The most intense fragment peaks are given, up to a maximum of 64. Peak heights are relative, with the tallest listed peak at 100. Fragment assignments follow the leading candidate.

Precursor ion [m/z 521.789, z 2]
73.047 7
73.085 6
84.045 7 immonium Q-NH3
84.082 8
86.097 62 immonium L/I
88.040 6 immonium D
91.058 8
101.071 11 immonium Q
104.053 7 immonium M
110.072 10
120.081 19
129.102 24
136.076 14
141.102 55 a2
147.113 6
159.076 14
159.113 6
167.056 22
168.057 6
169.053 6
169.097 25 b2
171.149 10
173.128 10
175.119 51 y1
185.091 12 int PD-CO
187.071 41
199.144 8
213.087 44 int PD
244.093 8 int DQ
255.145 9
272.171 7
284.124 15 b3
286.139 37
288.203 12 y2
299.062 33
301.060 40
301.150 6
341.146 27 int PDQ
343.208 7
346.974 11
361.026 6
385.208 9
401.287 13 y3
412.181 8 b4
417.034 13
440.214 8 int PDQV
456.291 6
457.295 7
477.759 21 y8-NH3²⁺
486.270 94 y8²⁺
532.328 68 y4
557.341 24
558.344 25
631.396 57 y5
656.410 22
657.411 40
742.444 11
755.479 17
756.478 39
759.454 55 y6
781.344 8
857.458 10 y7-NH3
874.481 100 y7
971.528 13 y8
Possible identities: {"APDQVMLIR": "99%"}
Mods: none
Explained intensity: 57%
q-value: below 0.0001
Protein match: Peptidase M19, renal dipeptidase (Pden_1833, A1B336)
Taxon: Paracoccus denitrificans
Neutral mass: 1041.563 Da
Order taken from the database: none

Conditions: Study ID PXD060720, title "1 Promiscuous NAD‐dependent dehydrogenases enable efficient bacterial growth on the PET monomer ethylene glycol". The origin of the sample is Paracoccus denitrificans SD1. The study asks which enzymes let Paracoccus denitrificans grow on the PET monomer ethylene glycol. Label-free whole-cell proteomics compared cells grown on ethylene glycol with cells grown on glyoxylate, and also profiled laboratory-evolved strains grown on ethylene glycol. Digestion: trypsin. Peptides were fragmented with HCD and the spectra were recorded on Orbitrap Exploris 480.